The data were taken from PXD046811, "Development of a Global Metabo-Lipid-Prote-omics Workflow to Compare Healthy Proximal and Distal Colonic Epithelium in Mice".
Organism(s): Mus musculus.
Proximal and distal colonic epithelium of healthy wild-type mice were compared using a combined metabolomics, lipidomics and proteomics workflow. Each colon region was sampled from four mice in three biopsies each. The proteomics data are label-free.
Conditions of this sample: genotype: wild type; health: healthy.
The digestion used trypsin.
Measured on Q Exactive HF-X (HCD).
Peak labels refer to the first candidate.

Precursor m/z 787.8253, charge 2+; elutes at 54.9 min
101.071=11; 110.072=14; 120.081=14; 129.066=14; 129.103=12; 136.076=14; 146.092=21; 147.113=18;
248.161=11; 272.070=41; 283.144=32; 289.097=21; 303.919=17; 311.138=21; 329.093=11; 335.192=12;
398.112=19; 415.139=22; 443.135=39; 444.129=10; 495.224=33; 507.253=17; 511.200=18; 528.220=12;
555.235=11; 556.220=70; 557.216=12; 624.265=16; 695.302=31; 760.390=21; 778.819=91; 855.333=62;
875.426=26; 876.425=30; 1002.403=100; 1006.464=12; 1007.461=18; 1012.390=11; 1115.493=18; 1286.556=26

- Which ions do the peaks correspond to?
  147.113: y1 | 248.161: y2 | 335.192: y3 | 495.224: y4 | 624.265: y5 | 695.302: y6 | 855.333: y7 | 1002.403: y8 | 1115.493: y9 | 1286.556: y11 | 289.097: b2 | 129.103: y1-H2O | 272.070: b2-NH3 | 329.093: b3-NH3 | 443.135: b4-NH3 | 555.235: b5-H2O | 556.220: b5-NH3 | 101.071: a1 | 778.819: precursor-H2O++ | 120.081: imm. F

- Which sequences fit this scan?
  {"QC[Carbamidomethyl]GNIFC[Carbamidomethyl]AEC[Carbamidomethyl]STK": "almost certain"}